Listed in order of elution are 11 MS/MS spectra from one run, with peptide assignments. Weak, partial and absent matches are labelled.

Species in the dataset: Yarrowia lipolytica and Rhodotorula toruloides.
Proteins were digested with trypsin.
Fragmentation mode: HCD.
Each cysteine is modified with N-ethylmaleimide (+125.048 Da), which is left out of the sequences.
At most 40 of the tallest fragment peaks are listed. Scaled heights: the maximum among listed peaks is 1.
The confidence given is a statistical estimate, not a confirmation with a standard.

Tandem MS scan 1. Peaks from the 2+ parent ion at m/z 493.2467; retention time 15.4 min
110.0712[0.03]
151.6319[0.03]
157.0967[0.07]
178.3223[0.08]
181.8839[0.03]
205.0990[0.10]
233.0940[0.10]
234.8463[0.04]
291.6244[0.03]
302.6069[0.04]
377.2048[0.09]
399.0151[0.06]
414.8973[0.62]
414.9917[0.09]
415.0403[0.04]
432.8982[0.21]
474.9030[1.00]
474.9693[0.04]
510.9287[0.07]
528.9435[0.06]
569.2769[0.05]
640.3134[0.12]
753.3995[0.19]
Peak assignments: 569.28 is y4; 640.31 is y5; 753.40 is y6; 377.20 is y6(2+); 233.09 is b2; 205.10 is a2; 110.07 is Imm-H
Candidate: TMLAQHER (confidence 65%)

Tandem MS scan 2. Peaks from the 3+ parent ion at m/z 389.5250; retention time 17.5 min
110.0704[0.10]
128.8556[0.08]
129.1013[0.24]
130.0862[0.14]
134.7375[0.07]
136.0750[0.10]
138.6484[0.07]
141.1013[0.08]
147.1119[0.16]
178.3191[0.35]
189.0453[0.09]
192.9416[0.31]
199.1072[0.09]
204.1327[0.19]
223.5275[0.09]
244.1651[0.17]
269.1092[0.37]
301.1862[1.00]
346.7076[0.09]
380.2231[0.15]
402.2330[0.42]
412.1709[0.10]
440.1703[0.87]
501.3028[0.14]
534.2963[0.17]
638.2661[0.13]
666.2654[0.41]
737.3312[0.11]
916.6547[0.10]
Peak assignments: 147.11 is y1; 204.13 is y2; 301.19 is y3; 402.23 is y4; 501.30 is y5; 269.11 is b2; 440.17 is b5; 666.27 is b7; 129.10 is y1-H2O; 130.09 is y1-NH3; 638.27 is a7; 199.11 is int TP; 110.07 is Imm-H
Candidate: MHGGGPEVTPGK (confidence 99%)
Mass error: -1.6 ppm; Share of listed intensity explained: 67%; Bond coverage: 7 of 11

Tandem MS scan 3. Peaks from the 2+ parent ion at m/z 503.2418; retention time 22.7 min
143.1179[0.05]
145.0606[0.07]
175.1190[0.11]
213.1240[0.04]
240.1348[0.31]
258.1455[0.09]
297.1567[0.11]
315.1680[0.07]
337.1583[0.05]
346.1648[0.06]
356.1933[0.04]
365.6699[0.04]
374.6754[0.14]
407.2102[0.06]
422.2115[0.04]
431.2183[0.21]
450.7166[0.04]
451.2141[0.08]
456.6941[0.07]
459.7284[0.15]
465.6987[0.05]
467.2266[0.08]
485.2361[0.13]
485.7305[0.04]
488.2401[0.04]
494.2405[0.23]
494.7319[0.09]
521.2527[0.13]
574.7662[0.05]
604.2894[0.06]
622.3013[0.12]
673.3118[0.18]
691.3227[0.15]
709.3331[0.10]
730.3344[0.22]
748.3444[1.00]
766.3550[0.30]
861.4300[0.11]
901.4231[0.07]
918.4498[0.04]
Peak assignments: 175.12 is y1; 407.21 is y3; 521.25 is y4; 622.30 is y5; 691.32 is y6; 346.16 is y6(2+); 748.34 is y7; 374.68 is y7(2+); 861.43 is y8; 431.22 is y8(2+); 918.45 is y9; 459.73 is y9(2+); 145.06 is b2; 258.15 is b3; 315.17 is b4; 485.24 is b6; 604.29 is y5-H2O; 673.31 is y6-H2O; 337.16 is y6-H2O(2+); 730.33 is y7-H2O; 365.67 is y7-H2O(2+); 422.21 is y8-H2O(2+); 901.42 is y9-NH3; 451.21 is y9-NH3(2+); 240.13 is b3-H2O; 297.16 is b4-H2O; 467.23 is b6-H2O; 494.24 is precursor-H2O(2+); 494.73 is precursor-NH3(2+)
Candidate: SGLGS(-h2o)TNTMR (confidence 50%); SGLGST(-h2o)NTMR (confidence 40%)
The site of the modification is ambiguous.

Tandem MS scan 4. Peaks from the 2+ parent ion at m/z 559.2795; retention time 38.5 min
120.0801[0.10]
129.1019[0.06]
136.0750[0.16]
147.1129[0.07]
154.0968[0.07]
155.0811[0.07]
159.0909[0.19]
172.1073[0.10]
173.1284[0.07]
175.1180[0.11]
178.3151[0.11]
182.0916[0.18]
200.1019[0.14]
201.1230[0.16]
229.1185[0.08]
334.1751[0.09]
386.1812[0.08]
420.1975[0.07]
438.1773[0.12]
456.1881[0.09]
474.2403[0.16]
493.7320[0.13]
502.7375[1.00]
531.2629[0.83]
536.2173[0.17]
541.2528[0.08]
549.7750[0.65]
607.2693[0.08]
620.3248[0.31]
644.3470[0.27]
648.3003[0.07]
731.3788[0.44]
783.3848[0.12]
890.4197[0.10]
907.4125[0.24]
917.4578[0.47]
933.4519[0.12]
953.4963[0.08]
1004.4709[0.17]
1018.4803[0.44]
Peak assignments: 175.12 is y1; 474.24 is y6; 531.26 is y7; 644.35 is y8; 731.38 is y9; 917.46 is y10; 200.10 is b2; 386.18 is b3; 182.09 is b2-H2O; 456.19 is b4-NH3; 172.11 is a2; 549.78 is precursor-H2O(2+); 173.13 is int SL-CO; 201.12 is int SL; 159.09 is Imm-W
Candidate: QAWSLGGGGGAR with an M+1 precursor (confidence 99%)
Share of listed intensity explained: 49%; Bond coverage: 6 of 11

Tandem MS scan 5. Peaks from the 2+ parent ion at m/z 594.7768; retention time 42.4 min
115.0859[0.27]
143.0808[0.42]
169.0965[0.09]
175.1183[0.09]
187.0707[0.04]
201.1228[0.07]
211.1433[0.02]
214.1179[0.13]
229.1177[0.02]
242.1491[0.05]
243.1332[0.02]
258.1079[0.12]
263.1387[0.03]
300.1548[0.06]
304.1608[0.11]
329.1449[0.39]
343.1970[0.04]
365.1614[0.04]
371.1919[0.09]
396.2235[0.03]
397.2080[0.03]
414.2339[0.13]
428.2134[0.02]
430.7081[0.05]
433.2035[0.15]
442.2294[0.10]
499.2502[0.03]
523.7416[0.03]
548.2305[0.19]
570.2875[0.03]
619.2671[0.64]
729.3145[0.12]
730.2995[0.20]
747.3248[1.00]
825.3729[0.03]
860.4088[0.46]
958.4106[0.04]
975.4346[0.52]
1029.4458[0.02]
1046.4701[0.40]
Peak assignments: 175.12 is y1; 304.16 is y2; 433.20 is y3; 548.23 is y4; 619.27 is y5; 747.32 is y6; 860.41 is y7; 430.71 is y7(2+); 975.43 is y8; 1046.47 is y9; 523.74 is y9(2+); 143.08 is b2; 214.12 is b3; 329.14 is b4; 442.23 is b5; 570.29 is b6; 729.31 is y6-H2O; 730.30 is y6-NH3; 365.16 is y6-H2O(2+); 958.41 is y8-NH3; 1029.45 is y9-NH3; 115.09 is a2; 414.23 is a5; 187.07 is int AD; 201.12 is int DI-CO; 229.12 is int DI; 242.15 is int IQ; 258.11 is int AAD; 300.15 is int ADI; 371.19 is int AADI; 428.21 is int ADIQ
Candidate: AAADIQADEER (confidence 99%)
Mass error: -2.4 ppm; Share of listed intensity explained: 95%; Bond coverage: 9 of 10

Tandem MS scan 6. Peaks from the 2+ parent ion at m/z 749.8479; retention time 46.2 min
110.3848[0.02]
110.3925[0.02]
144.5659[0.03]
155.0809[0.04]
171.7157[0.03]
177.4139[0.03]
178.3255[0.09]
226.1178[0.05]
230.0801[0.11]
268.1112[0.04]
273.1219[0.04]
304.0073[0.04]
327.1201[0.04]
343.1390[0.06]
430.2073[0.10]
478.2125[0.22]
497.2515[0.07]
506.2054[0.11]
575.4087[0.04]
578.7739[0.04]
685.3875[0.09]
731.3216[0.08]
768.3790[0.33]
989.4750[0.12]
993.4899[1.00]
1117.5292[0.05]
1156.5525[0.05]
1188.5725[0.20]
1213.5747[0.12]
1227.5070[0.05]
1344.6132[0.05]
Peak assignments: 768.38 is y8; 993.49 is y10; 497.25 is y10(2+); 1156.55 is y11; 578.77 is y11(2+); 1213.57 is y12; 1344.61 is y13; 155.08 is b2; 343.14 is b4; 506.21 is b5; 731.32 is b7; 268.11 is b3-H2O; 478.21 is a5; 226.12 is int PQ
Candidate: GPMGYPQPGPGGMPR (confidence 90%)
Mass error: -3.0 ppm; Share of listed intensity explained: 67%; Bond coverage: 5 of 14

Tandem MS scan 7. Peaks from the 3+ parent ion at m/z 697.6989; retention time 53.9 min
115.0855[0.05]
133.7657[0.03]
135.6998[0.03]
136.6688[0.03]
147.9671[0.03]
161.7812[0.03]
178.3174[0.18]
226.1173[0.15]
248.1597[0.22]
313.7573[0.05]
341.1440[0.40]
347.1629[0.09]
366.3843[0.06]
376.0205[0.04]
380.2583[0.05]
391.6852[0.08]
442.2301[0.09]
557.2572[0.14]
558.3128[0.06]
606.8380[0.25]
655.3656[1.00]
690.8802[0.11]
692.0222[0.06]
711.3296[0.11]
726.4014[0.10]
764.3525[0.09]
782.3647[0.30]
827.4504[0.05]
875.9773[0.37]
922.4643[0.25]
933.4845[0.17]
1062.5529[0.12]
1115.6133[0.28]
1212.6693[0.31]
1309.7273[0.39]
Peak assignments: 248.16 is y2; 1115.61 is y10; 558.31 is y10(2+); 1212.67 is y11; 606.84 is y11(2+); 1309.73 is y12; 655.37 is y12(2+); 690.88 is y13(2+); 726.40 is y14(2+); 827.45 is y16(2+); 875.98 is y17(2+); 933.48 is y18(2+); 226.12 is b2; 341.14 is b3; 711.33 is b7; 782.36 is b8; 922.46 is b18(2+); 764.35 is b8-H2O; 692.02 is precursor-NH3(3+); 442.23 is int PTTAA
Candidate: PQDPTTAAPPPAAIRPFDTK (confidence 90%)
Mass error: -2.3 ppm; Share of listed intensity explained: 83%; Bond coverage: 9 of 19; Species: Rhodotorula toruloides

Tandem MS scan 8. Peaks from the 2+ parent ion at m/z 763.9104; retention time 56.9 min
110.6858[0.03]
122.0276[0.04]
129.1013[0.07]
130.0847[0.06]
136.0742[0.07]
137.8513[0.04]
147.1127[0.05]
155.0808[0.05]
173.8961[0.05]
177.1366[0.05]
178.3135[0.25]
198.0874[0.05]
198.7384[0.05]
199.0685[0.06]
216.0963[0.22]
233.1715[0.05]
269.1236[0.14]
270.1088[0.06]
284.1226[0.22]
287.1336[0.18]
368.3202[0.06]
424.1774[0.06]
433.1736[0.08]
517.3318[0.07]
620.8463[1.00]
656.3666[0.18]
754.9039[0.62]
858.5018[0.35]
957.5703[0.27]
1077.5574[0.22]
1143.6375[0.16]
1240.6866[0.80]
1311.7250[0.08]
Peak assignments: 147.11 is y1; 517.33 is y5; 858.50 is y9; 957.57 is y10; 1143.64 is y12; 1240.69 is y13; 620.85 is y13(2+); 1311.73 is y14; 656.37 is y14(2+); 216.10 is b2; 287.13 is b3; 129.10 is y1-H2O; 130.08 is y1-NH3; 198.09 is b2-H2O; 199.07 is b2-NH3; 269.12 is b3-H2O; 270.11 is b3-NH3; 424.18 is b5-NH3; 754.90 is precursor-H2O(2+); 155.08 is int PG; 284.12 is int PGE
Candidate: QSAPGEVGNAVSVALK (confidence 90%)
Mass error: -2.5 ppm; Share of listed intensity explained: 82%; Bond coverage: 7 of 15

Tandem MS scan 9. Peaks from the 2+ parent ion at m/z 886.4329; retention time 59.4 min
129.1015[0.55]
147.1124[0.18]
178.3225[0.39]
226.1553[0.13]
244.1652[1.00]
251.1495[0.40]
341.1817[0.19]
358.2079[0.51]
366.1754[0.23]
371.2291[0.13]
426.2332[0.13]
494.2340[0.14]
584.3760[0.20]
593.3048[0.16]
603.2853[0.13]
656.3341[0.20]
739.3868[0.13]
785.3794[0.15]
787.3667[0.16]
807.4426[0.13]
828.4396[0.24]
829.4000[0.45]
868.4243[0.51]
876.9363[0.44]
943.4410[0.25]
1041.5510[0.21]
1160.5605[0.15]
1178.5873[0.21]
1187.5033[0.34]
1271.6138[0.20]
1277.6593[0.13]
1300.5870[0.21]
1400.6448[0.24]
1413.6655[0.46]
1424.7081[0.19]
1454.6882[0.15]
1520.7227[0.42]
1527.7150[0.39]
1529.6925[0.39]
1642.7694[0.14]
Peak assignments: 147.11 is y1; 244.17 is y2; 358.21 is y3; 584.38 is y5; 828.44 is y7; 1041.55 is y9; 1271.61 is y11; 1400.64 is y12; 1529.69 is y13; 1642.77 is y14; 371.23 is b3; 943.44 is b8; 1187.50 is b10; 1300.59 is b11; 1413.67 is b12; 1527.72 is b13; 129.10 is y1-H2O; 226.16 is y2-H2O; 341.18 is y3-NH3; 876.94 is precursor-H2O(2+)
Candidate: KLEEDDNVEDLINPK with an M+1 precursor (confidence 90%)
Share of listed intensity explained: 58%; Bond coverage: 11 of 14

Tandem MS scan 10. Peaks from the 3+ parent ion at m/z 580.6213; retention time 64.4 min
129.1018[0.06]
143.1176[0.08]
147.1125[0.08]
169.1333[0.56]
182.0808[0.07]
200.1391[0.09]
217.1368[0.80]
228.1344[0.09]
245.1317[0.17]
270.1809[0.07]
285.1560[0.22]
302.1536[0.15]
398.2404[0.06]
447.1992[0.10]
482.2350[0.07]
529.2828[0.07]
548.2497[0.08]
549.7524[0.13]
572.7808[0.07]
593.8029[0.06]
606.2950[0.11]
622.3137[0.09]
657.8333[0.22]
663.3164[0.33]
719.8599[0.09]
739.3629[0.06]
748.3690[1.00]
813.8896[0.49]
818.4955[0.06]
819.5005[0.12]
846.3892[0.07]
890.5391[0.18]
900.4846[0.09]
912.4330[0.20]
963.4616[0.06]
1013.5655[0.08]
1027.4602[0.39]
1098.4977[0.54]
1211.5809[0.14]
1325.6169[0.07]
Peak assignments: 182.08 is y1; 447.20 is y4; 548.25 is y5; 912.43 is y9; 1027.46 is y10; 1098.50 is y11; 549.75 is y11(2+); 1211.58 is y12; 606.30 is y12(2+); 1325.62 is y13; 663.32 is y13(2+); 719.86 is y14(2+); 748.37 is y15(2+); 813.89 is y16(2+); 245.13 is b2; 302.15 is b3; 529.28 is b5; 739.36 is y15-H2O(2+); 217.14 is a2; 200.14 is int LN-CO; 228.13 is int LN; 285.16 is int GLN; 398.24 is int GLNL
Candidate: IMGLNLADGGHLTHGAY (confidence 99%)
Mass error: -2.3 ppm; Share of listed intensity explained: 73%; Bond coverage: 11 of 16

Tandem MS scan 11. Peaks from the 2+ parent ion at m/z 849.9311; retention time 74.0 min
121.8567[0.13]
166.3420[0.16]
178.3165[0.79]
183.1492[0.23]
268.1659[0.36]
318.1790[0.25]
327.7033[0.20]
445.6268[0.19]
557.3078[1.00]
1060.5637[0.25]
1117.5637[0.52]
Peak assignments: 318.18 is y4; 557.31 is y7; 1117.56 is y13; 268.17 is b3; 183.15 is a2
Candidate: PLGWQGFDAGLPAAGGGK (confidence 60%)